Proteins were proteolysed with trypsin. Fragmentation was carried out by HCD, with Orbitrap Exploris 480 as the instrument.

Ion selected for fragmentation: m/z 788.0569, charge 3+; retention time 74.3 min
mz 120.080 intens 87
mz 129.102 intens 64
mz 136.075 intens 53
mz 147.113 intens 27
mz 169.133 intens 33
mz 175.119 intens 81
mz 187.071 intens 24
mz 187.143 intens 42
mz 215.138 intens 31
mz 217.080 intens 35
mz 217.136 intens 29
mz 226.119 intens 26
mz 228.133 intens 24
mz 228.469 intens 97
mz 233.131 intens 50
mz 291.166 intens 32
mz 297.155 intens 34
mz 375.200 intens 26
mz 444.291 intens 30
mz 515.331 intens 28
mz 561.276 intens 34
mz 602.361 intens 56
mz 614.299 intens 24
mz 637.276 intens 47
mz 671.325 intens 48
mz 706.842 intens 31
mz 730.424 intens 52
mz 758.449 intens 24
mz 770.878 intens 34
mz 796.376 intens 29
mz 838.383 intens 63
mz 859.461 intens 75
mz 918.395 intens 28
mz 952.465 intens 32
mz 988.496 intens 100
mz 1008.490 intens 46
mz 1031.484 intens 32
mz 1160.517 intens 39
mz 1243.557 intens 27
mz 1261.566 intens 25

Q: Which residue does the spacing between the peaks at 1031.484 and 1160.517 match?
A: The match is glutamate (E): gap 129.033, residue mass 129.043.

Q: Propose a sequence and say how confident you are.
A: DFPRGEESLETLEEQSAGVIR
Match confidence: 0.99
Lower-ranked matches: none

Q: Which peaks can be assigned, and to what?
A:
* 175.119 = y1
* 444.291 = y4
* 515.331 = y5
* 602.361 = y6
* 730.424 = y7
* 859.461 = y8
* 988.496 = y9
* 918.395 = b8
* 1031.484 = b9
* 1160.517 = b10
* 1261.566 = b11
* 1243.557 = b11-H2O
* 228.133 = int AGV
* 120.080 = Imm-F

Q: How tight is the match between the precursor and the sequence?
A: From the calculated m/z, 788.0556, an error of +1.7 ppm follows.

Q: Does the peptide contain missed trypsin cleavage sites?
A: Total missed: 1 (after R4).